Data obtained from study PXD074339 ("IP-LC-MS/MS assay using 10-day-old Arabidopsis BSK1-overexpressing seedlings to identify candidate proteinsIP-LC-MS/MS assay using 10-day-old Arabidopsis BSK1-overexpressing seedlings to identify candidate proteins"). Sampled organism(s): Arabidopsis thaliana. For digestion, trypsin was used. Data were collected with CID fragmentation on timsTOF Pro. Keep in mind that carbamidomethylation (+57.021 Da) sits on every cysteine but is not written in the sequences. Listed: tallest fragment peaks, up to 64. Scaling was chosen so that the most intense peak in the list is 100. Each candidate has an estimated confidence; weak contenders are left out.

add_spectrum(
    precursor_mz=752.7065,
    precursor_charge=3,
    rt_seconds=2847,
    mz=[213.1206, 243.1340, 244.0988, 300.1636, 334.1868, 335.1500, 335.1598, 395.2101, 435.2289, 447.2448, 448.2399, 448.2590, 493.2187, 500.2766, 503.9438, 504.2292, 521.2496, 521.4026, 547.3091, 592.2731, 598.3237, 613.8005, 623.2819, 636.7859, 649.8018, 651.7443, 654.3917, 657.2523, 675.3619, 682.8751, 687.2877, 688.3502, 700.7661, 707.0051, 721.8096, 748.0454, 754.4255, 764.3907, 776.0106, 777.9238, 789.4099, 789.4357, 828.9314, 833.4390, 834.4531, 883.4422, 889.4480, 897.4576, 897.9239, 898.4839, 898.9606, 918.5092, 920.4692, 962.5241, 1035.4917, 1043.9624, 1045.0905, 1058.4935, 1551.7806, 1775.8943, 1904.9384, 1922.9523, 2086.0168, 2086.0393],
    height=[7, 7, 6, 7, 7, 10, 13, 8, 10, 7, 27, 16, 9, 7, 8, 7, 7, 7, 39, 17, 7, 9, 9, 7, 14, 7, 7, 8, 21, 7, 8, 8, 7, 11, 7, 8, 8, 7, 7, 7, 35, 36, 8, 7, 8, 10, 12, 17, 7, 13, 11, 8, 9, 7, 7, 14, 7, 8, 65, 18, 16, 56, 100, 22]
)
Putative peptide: AVYEELGKYGDLENQVLCR (near certain)
Mods: only the fixed ones
Monoisotopic mass: 2255.0892 Da
Precursor error: +3.7 ppm
Share of listed intensity explained: 45%
Bond coverage: 9 of 18
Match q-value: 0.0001
Neutral mass: 2255.098 Da
Residues the ladder does not order: A1-V2, G7-E13, N14-Q15, C18-R19
Peak annotations:
- y2+, 335.15
- y3+, 448.24
- y4+, 547.31
- y6+, 789.41
- y6++, 395.21
- y13+, 1551.78
- y15++, 897.46
- y16+, 1922.95
- y17+, 2086.02
- b5+, 592.27
- y15-H2O+, 1775.89
- b17-NH3+, 1904.94